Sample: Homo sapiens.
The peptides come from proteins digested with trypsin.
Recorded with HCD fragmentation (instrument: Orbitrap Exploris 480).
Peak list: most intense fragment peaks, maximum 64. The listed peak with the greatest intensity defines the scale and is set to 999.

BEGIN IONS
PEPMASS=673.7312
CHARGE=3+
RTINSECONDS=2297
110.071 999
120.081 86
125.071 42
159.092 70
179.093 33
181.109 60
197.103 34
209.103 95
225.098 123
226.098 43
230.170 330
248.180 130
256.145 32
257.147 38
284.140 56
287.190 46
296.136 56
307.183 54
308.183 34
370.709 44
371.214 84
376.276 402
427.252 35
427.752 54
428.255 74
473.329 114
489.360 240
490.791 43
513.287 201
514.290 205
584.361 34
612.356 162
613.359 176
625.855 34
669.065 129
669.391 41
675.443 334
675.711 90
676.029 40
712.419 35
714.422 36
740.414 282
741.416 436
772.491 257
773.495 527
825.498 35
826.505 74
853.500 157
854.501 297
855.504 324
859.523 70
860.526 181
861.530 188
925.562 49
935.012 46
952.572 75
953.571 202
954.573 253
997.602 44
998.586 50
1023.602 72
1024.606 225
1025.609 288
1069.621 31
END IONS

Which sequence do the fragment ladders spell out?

Since the precursor at m/z 673.7312 has charge 3+, its neutral mass is 2018.172 Da.

y ladder as read from the C-terminus, with water plus a proton (19.018) as the base:
y1 376.276: +357.258 = K(+229.16)
y2 489.360: +113.084 = L/I
y3 675.443: +186.083 = W
y4 772.491: +97.048 = P
y5 859.523: +87.032 = S
The whole peptide (MH+) lies 1159.66 above the last y ion, matching a gap (residues unknown)

b ladder, read from the N-terminal end, beginning with a proton (1.007):
b1 287.190: +286.183 = G with the terminal +229.16
b3 513.287: +226.097 = a gap that may be E + P (this step gives no order)
b4 612.356: +99.069 = V
b5 740.414: +128.058 = Q
b6 853.500: +113.086 = L/I
b7 952.572: +99.072 = V
b8 1023.602: +71.030 = A

Between the cleavages of b 1023.602 and y 859.523, by the precursor mass: 137.06 = H

So far the sequence reads [+229.1629]-G[gap 226.097]VQLVAHSPWLK[+229.1629], with masses in place of the unread parts. L = Leu or Ile.

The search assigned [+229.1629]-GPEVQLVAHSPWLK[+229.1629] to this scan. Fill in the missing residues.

226.097 = PE (calculated 226.095)
Total: 2018.172 Da calculated, 2018.172 Da from the precursor.

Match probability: 99%
Annotation: 376.276: y1 +K[+229.1629], 489.360: y2 +L, 675.443: y3 +W, 772.491: y4 +P, 859.523: y5 +S, 287.190: b1 +[+229.1629]-G, 513.287: b3 +PE, 612.356: b4 +V, 740.414: b5 +Q, 853.500: b6 +L, 952.572: b7 +V, 1023.602: b8 +A, 584.361: a4, 712.419: a5, 825.498: a6, 296.136: internal AHS, 110.071: imm H, 159.092: imm W, 230.170: tag ion